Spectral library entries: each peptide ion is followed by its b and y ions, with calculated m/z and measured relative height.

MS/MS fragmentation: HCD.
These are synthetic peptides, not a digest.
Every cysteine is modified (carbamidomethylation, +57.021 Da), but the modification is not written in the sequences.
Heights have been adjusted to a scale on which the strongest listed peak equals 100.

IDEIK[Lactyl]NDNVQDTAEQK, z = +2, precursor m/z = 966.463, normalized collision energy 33
147.1128 10 y1
229.1183 65 b2
275.1714 18 y2
358.1609 100 b3
404.2140 9 y3
471.2449 14 b4
475.2511 22 y4
576.2988 32 y5
671.3610 4 b5
691.3257 31 y6
819.3843 30 y7
918.4527 20 y8
1014.4738 4 b8
1032.4956 31 y9
1113.5422 5 b9
1147.5226 30 y10
1261.5656 69 y11
1461.6816 43 y12
1574.7656 4 y13

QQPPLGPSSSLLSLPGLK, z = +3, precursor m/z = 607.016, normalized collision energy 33
147.1128 21 y1
257.1244 13 b2
260.1969 6 y2
317.2183 4 y3
414.2711 100 y4
451.2299 5 b4
527.3552 16 y5
564.3140 8 b5
614.3872 42 y6
621.3355 36 b6
727.4713 60 y7
781.9612 5 y16^2+
840.5553 14 y8
927.5873 8 y9
979.4843 5 b10
1014.6194 5 y10
1092.5684 7 b11
1101.6514 5 y11

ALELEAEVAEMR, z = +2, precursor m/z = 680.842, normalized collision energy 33
175.1190 23 y1
185.1284 92 b2
306.1594 31 y2
314.1711 61 b3
427.2551 7 b4
435.2020 11 y3
506.2391 32 y4
556.2977 3 b5
605.3076 38 y5
627.3348 2 b6
734.3502 46 y6
805.3873 100 y7
934.4299 88 y8
1047.5139 69 y9
1176.5565 45 y10

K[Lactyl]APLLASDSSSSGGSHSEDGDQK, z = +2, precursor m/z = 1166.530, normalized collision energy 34
272.1605 96 b2
275.1714 26 y2
369.2133 34 b3
447.2198 66 y4
482.2973 70 b4
562.2467 48 y5
595.3813 52 b5
778.3214 34 y7
915.3802 28 y8
1030.9537 100 y21^2+
1059.4337 32 y10
1203.4873 33 y12
1290.5193 43 y13
1464.5834 54 y15
1666.6423 57 y17
1737.6794 64 y18

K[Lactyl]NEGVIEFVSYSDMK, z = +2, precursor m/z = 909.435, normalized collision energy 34
147.1128 27 y1
278.1533 62 y2
315.1663 94 b2
393.1802 27 y3
444.2089 49 b3
480.2122 55 y4
501.2303 25 b4
600.2988 18 b5
643.2756 41 y5
713.3828 2 b6
730.3076 100 y6
829.3760 30 y7
976.4445 35 y8
989.4938 29 b8
1088.5623 26 b9
1105.4871 41 y9
1218.5710 48 y10
1317.6395 8 y11
1374.6610 18 y12
1503.7036 9 y13
1617.7465 4 y14

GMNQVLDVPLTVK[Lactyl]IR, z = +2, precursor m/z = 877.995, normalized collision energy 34
175.1190 55 y1
189.0692 9 b2
288.2030 7 y2
303.1122 8 b3
431.1707 15 b4
488.3191 13 y3
530.2391 8 b5
587.3875 4 y4
688.4352 6 y5
898.5720 100 y7
997.6404 34 y8
1112.6674 34 y9
1225.7515 43 y10
1324.8198 11 y11

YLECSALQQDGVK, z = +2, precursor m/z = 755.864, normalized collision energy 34
147.1128 91 y1
277.1547 100 b2
546.2882 36 y5
787.4308 39 y7
858.4680 57 y8
945.5000 73 y9
1105.5306 69 y10
1234.5732 72 y11

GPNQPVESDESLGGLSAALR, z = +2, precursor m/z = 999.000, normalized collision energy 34
155.0815 30 b2
175.1190 57 y1
269.1244 40 b3
288.2030 11 y2
397.1830 42 b4
517.3093 16 y5
722.3468 33 b7
744.4363 41 y8
857.5203 15 y9
944.5524 25 y10
1073.5950 25 y11
1188.6219 24 y12
1275.6539 52 y13
1404.6965 34 y14
1600.8177 100 y16

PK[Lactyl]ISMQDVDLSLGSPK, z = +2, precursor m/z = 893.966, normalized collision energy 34
147.1128 14 y1
244.1656 29 y2
298.1761 100 b2
331.1976 8 y3
388.2191 10 y4
411.2602 30 b3
498.2922 13 b4
501.3031 9 y5
588.3351 13 y6
629.3327 3 b5
701.4192 15 y7
757.3913 4 b6
816.4462 10 y8
872.4182 9 b7
915.5146 8 y9
1030.5415 14 y10
1086.5135 7 b9
1158.6001 14 y11
1286.6296 2 b11
1289.6406 11 y12
1376.6726 44 y13
1489.7567 26 y14
1689.8728 3 y15

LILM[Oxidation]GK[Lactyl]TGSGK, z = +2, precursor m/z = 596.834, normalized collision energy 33
147.1128 27 y1
204.1343 15 y2
225.1214 7 y5^2+
227.1754 67 b2
291.1663 12 y3
340.2595 15 b3
348.1878 20 y4
427.2078 12 y8^2+
449.2354 45 y5
451.7544 14 b8^2+
483.7499 33 y9^2+
649.3515 9 y6
706.3730 100 y7
853.4084 46 y8
902.5016 62 b8
966.4924 72 y9

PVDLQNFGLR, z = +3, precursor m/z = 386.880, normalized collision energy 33
175.1190 30 y1
197.1284 3 b2
288.2030 11 y2
312.1554 2 b3
345.2245 7 y3
425.2395 100 b4
553.2980 40 b5
606.3358 18 y5

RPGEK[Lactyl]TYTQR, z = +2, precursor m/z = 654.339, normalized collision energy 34
175.1190 99 y1
303.1775 13 y2
440.2252 22 b4
503.2536 16 b8^2+
567.2829 11 b9^2+
567.2885 11 y4
576.2882 39 y9^2+
640.3413 16 b5
668.3362 13 y5
741.3890 17 b6
868.4523 13 y6
904.4523 33 b7
1005.5000 34 b8
1054.5164 22 y8
1133.5586 34 b9
1151.5691 100 y9

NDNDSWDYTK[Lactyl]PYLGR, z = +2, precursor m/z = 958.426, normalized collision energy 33
175.1190 17 y1
230.0771 26 b2
232.1404 19 y2
344.1201 4 b3
345.2245 9 y3
459.1470 7 b4
508.2878 5 y4
546.1790 3 b5
605.3406 100 y5
805.4567 23 y6
847.2853 2 b7
906.5043 31 y7
1069.5676 42 y8
1184.5946 47 y9
1370.6740 19 y10
1457.7059 14 y11
1572.7329 5 y12
1686.7759 1 y13